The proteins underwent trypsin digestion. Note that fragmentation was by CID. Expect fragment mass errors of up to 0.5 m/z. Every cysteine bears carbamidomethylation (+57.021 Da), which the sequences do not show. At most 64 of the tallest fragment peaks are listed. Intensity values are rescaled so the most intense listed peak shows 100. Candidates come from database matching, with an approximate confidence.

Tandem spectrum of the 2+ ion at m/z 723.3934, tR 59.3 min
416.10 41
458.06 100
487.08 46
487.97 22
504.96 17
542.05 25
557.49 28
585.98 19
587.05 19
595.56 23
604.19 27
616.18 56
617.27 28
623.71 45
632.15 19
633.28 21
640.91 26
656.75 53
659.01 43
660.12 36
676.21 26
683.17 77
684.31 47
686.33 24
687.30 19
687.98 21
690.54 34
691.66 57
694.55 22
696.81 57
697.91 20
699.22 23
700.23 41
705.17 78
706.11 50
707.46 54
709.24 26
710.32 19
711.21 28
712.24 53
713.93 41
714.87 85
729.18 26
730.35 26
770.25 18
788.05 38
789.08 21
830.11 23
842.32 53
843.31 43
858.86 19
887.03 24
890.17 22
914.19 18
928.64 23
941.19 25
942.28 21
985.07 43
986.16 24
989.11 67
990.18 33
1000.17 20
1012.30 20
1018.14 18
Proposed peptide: TNM(ox)AAVLLEAGLAR
Confidence in the match: 0.99
Elemental formula: C61H108N18O20S | Monoisotopic mass: 1444.7708 Da | Matched intensity: 18% | Cleavages seen: 6 of 13 | Order not shown by the fragments: T1-A5, G11-R14
Assigned peaks: 416.10 y4 | 487.08 y5 | 504.96 b5 | 585.98 b6-H2O | 587.05 b6-NH3 | 604.19 b6 | 616.18 y6 | 617.27 y6 isotope | 699.22 b7-H2O | 729.18 y7 | 830.11 b8 | 842.32 y8 | 1012.30 b10-H2O or y10